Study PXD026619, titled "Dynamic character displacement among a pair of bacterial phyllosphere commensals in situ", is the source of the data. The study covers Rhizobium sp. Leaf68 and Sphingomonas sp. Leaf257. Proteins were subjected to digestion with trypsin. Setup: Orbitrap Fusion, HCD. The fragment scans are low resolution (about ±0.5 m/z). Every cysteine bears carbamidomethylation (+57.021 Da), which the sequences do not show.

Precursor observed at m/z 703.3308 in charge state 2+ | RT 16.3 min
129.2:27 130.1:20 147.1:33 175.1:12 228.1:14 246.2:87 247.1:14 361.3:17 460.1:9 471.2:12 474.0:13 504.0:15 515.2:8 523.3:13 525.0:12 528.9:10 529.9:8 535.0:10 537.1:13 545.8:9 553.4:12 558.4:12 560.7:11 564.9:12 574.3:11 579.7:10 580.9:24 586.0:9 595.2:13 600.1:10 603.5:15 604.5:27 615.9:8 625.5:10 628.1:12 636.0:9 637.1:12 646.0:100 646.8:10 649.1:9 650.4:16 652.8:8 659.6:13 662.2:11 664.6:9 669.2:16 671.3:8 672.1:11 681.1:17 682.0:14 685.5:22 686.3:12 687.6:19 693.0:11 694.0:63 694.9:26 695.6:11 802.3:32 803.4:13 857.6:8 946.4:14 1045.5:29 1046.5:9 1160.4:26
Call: DGAARSEDGSVDVK, 0.99
Mods: none
Molecular formula: C55H92N18O25
Calculated mass: 1404.6481 Da
Matched intensity: 45%
Bonds covered: 8 of 13
Order not shown by the fragments: G2-R5, E7-D8, G9-S10
Ions assigned: 129.2 is y1-H2O, 147.1 is y1, 246.2 is y2, 361.3 is y3, 471.2 is b5, 558.4 is b6, 604.5 is y6, 646.0 is y13(2+), 694.0 is precursor-H2O(2+), 802.3 is b8, 803.4 is b8 isotope, 946.4 is b10, 1045.5 is b11, 1046.5 is b11 isotope, 1160.4 is b12